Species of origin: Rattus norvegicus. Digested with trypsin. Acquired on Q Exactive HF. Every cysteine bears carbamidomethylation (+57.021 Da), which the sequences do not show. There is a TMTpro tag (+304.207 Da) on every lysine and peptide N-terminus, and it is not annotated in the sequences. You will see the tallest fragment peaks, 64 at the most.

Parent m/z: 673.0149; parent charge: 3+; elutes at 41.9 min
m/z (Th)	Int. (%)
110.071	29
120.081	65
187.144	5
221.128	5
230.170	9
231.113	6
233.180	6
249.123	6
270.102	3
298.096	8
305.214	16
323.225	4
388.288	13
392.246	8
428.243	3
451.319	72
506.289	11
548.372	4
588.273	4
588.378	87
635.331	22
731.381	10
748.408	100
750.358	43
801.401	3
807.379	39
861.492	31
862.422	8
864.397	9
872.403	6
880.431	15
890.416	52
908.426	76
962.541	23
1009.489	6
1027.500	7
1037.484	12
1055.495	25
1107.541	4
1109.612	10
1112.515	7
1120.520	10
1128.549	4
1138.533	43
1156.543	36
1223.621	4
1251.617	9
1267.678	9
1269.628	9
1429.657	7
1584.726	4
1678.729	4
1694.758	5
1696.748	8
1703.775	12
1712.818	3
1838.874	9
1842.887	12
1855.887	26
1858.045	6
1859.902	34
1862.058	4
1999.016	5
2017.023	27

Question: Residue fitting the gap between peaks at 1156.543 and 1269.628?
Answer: The spacing of 113.085 matches leucine or isoleucine (L/I), whose residue mass is 113.084.

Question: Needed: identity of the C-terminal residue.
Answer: That is lysine (K).

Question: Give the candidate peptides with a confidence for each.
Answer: {"SNEDGTFTICHK": "very strong"}

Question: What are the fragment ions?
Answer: 451.32 (y1); 588.38 (y2); 748.41 (y3); 861.49 (y4); 962.54 (y5); 1109.61 (y6); 1267.68 (y8); 392.25 (b1); 506.29 (b2); 635.33 (b3); 750.36 (b4); 807.38 (b5); 908.43 (b6); 1055.50 (b7); 1156.54 (b8); 1269.63 (b9); 1429.66 (b10); 731.38 (y3-NH3); 890.42 (b6-H2O); 1037.48 (b7-H2O); 1138.53 (b8-H2O); 1251.62 (b9-H2O); 880.43 (a6); 1027.50 (a7); 1128.55 (a8); 2017.02 (parent); 221.13 (TF-CO internal); 231.11 (TF-H2O internal); 249.12 (TF internal); 270.10 (CH-CO internal); 298.10 (CH internal); 110.07 (immonium H); 120.08 (immonium F); 305.21 (tag ion)

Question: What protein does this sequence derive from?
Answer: Copine-9 (Cpne9, Q5BJS7), residues 177 to 188 (shared; other genes: 1).

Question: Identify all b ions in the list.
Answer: b1, b2, b3, b4, b5, b6, b7, b8, b9 and b10.

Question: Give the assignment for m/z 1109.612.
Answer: m/z 1109.612: y6, the last 6 residues (FTICHK), charge 1+.

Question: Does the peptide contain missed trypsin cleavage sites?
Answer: It has none.